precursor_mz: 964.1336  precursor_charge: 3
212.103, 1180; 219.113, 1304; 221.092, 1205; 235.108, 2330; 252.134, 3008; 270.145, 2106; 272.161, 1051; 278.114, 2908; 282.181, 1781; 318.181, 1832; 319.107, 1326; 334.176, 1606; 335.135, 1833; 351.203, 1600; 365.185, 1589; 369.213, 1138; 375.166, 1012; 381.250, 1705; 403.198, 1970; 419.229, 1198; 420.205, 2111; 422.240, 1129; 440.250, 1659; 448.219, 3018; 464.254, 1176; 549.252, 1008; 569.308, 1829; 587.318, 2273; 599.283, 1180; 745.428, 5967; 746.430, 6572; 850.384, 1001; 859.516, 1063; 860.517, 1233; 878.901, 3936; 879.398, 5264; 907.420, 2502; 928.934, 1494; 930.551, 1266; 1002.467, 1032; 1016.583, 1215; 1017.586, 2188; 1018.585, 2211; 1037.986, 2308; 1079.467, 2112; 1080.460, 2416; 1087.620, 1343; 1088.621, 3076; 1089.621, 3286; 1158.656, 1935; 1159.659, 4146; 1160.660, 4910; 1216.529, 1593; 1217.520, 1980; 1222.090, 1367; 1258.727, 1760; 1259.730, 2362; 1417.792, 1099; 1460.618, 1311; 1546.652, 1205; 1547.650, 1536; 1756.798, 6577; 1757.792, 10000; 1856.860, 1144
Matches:
* IGYNPATVAFVPISGWHGDN[+0.9840]MLEGSEK	0.35
Annotation:
1757.792 y16
879.398 y16++
448.219 b4
252.134 int(PAT-H2O)
1080.460 y10
1037.986 y19++
587.318 int(PATVAF)
270.145 int(PAT)
1217.520 y11
335.135 int(GYN)
318.181 int(VAF)
440.250 int(PATVA)
334.176 b3
1547.650 y14
928.934 y17++
1222.090 y23++
1460.618 y13
419.229 int(TVAF)
599.283 b6-NH3
1856.860 y17
369.213 int(PATV)
272.161 int(ATV)
1002.467 y18++
375.166 int(YNP)
549.252 y5

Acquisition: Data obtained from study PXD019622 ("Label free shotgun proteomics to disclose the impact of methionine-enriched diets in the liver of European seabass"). Derived from Dicentrarchus labrax. Experimental condition: material: liver; time: 85 days of feeding. The digestion used trypsin. Data were collected on Q Exactive.